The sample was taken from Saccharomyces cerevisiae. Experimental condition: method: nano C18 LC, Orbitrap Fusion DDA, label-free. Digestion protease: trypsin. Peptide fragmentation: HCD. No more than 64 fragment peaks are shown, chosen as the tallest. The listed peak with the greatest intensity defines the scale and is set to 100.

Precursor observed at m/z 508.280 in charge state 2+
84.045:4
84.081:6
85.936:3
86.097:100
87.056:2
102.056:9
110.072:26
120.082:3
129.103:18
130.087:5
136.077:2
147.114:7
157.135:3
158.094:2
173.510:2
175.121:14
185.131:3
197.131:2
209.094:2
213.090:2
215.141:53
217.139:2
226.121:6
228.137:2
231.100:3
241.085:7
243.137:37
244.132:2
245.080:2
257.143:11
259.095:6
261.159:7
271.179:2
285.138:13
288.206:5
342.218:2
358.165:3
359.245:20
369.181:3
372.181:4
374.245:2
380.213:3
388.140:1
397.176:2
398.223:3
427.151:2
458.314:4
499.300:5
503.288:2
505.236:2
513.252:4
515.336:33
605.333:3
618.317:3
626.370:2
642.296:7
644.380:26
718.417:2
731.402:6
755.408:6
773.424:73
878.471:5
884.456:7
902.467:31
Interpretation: IEEEGVALR - high, 99%
Modified residues: none | Calculated monoisotopic mass: 1014.5346 Da | Cleavages seen: 8 of 8 | From protein: Peroxiredoxin TSA1 (TSA1, P34760) | Protein positions: 116-124 | Species: Saccharomyces cerevisiae | Observed mass: 1014.545 Da
Fragment annotation:
| m/z | ion |
|---|---|
| 86.097 | imm L/I |
| 773.424 | y7+ |
| 215.141 | a2+ |
| 243.137 | b2+ |
| 515.336 | y5+ |
| 902.467 | y8+ |
| 644.380 | y6+ |
| 359.245 | y3+ |
| 175.121 | y1+ |
| 102.056 | imm E |
| 241.085 | internal-EE-H2O |
| 884.456 | y8-H2O+ |
| 755.408 | y7-H2O+ |
| 259.095 | internal-EE |
| 288.206 | y2+ |
| 372.181 | b3+ |
| 84.045 | imm E-H2O |
| 458.314 | y4+ |
| 157.135 | internal-AL-CO |
| 231.100 | internal-EE-CO |
| 185.131 | internal-AL |
| 626.370 | y6-H2O+ |
| 342.218 | y3-NH3+ |
| 158.094 | y1-NH3+ |
| 271.179 | y2-NH3+ |
| 228.137 | internal-GVA |
| 388.140 | internal-EEE |